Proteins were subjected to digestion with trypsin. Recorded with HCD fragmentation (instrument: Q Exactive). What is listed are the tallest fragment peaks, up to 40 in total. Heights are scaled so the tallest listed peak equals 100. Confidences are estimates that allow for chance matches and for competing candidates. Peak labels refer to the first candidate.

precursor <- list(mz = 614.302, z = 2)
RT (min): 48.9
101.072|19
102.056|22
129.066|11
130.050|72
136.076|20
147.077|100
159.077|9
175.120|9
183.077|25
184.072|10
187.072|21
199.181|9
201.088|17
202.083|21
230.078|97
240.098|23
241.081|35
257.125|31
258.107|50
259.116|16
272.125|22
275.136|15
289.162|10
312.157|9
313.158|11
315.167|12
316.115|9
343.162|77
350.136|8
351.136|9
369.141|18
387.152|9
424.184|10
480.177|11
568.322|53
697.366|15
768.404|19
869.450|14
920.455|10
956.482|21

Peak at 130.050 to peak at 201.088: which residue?
Observed difference: 71.038. Matching residue: alanine (A). Residue mass: 71.037.

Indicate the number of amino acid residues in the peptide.
It has 13 residues.

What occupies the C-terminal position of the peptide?
Arginine, symbol R.

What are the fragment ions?
175.12 y1 +R, 568.32 y6, 697.37 y7 +E, 768.40 y8 +A, 869.45 y9 +T, 956.48 y10 +S, 130.05 b1 +[+42.0106]-S, 201.09 b2 +A, 272.13 b3 +A, 183.08 b2-H2O, 102.06 a1

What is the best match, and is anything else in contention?
1. [+42.0106]-SAASTAEPGAAPR (prob. 99%)